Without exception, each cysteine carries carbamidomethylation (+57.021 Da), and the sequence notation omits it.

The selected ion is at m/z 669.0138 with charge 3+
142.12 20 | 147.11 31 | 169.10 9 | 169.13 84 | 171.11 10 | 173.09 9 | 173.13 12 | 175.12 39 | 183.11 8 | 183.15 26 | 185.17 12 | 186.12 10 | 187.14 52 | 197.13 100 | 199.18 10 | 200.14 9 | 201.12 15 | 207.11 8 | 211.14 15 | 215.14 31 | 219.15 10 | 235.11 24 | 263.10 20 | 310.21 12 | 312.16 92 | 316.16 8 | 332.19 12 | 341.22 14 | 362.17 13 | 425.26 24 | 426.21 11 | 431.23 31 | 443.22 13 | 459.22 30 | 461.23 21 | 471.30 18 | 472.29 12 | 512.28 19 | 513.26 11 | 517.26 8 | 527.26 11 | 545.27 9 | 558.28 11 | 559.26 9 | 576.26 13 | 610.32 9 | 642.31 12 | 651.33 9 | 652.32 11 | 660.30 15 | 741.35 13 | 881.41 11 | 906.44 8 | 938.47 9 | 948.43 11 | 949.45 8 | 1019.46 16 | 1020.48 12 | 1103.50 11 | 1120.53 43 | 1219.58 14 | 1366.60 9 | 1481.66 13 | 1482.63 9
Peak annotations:
- y1 +K, 147.11
- y3 +NA, 332.19
- y4 +E, 461.23
- y5 +D, 576.26
- y6^2 +F, 362.17
- y7^2 +K, 426.21
- y8 +D(-h2o), 948.43
- y9 +A, 1019.46
- y10 +T, 1120.53
- y11 +V, 1219.58
- y13 +DF, 1481.66
- y13^2, 741.35
- b2 +IT, 215.14
- y2-H2O, 200.14
- y2-NH3, 201.12
- y4-H2O, 443.22
- y10-NH3, 1103.50
- b2-H2O, 197.13
- b3-H2O, 310.21
- a2, 187.14
- internal-PVD, 312.16
- internal-PVDF, 459.22
Assignment: ITLPVDFVTAD(-h2o)KFDENAK
Posterior probability: 85%
Elemental formula: C92H141N21O29; Theoretical neutral mass: 2004.0204 Da; Error: -0.4 ppm; Cleavages seen: 12 of 17; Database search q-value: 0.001; Protein: Phosphoglycerate kinase 1 (Pgk1, P09411); Protein positions: 280-297; Protein's organism: Mus musculus; Order taken from the database: I1-T2, L3-V5, D6-F7, N16-A17

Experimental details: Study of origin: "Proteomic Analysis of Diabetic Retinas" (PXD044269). Sample source (organism): Mus musculus. Experimental condition: strain: C57BL/6J; material: retina; extract: global proteome (no glycan enrichment). The digest was prepared with trypsin. Acquisition: HCD on LTQ Orbitrap Velos.